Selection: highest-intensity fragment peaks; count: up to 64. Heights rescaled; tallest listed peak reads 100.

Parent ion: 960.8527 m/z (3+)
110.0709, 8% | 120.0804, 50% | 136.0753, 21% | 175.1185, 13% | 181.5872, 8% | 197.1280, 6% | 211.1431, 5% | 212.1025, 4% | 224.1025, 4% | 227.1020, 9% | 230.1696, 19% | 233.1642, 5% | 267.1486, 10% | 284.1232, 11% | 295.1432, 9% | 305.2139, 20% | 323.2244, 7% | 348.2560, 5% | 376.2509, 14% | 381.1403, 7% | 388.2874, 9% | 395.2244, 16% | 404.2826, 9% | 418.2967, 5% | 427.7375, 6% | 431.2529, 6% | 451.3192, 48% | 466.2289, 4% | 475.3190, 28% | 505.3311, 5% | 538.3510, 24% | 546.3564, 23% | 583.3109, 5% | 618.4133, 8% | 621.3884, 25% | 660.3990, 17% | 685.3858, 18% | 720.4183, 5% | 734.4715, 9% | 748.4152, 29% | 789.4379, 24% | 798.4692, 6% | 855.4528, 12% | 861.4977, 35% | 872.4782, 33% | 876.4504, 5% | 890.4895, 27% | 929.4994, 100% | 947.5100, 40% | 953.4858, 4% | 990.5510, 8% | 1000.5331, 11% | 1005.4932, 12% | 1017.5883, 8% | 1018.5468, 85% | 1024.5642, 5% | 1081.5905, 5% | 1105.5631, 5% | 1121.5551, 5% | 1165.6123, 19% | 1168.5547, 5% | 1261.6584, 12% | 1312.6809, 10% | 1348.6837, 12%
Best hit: (tmtpro)-AVANETGAFFFLINGPEIM(ox)SK(tmtpro), 0.99
Elemental formula: C120[13C]14H208N26[15N]4O37S
Matched intensity: 69%
Cleavages seen: 16 of 20
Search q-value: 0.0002
Source protein: Transitional endoplasmic reticulum ATPase (Vcp, Q01853)
Position in protein: 257-277
Stretches of unproven order: F11-N14, P16-E17
Assigned peaks:
F immonium	120.0804
int(PE)	227.1020
int(FF-CO)	267.1486
int(GPE)	284.1232
int(FF)	295.1432
intact tag	305.2139
a1	348.2560
b1	376.2509
y1	451.3192
b2	475.3190
y2	538.3510
b3	546.3564
y3-CH4SO	621.3884
b4	660.3990
y3	685.3858
y4-CH4SO	734.4715
b5	789.4379
y4	798.4692
b6-H2O	872.4782
b6	890.4895
b7-H2O	929.4994
b7	947.5100
a8	990.5510
b8-H2O	1000.5331
y7-CH4SO	1017.5883
b8	1018.5468
y6	1024.5642
y7	1081.5905
b9	1165.6123
b10	1312.6809

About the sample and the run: Species sampled: Mus musculus. Proteins were subjected to digestion with trypsin. Measurements were performed with Orbitrap Fusion Lumos as the instrument.